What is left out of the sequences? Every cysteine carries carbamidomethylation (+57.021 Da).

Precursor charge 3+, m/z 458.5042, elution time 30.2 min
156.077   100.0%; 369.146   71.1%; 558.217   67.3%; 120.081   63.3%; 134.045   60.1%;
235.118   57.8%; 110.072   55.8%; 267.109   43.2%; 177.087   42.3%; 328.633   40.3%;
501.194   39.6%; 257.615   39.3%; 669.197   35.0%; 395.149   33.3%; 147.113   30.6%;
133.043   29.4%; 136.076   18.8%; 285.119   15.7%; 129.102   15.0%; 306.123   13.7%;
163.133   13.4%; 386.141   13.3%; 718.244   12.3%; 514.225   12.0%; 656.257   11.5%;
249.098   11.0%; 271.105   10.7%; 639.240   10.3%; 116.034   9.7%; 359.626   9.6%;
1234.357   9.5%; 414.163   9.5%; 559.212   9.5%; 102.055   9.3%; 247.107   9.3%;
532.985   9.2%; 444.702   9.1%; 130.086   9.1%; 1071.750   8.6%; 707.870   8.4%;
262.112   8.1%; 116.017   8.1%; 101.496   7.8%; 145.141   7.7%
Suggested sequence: PHCFNCGSEEH
Est. probability: 0.99
Precursor mass error: -1.2 ppm | Explained intensity: 55% | Protein match: Zinc finger CCHC domain-containing protein 8 (ZCCHC8, Q6NZY4) | Observed mass: 1372.491 Da | Order not shown by the fragments: P1-H2, F4-N5
Peak identities: imm. E at 102.06; imm. H at 110.07; imm. F at 120.08; imm. C(cam) at 133.04; y1 at 156.08; b2 at 235.12; y2-H2O at 267.11; y2 at 285.12; b5^2 at 328.63; y6^2 at 359.63; b3 at 395.15; y3 at 414.16; y4 at 501.19; y5 at 558.22; b5-NH3 at 639.24; b5 at 656.26; y6 at 718.24

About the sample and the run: Sample origin: Homo sapiens. Sample conditions: material: colorectal tissue, microdissected cells (FFPE); clinical group: cancer. Peptides were fragmented with HCD.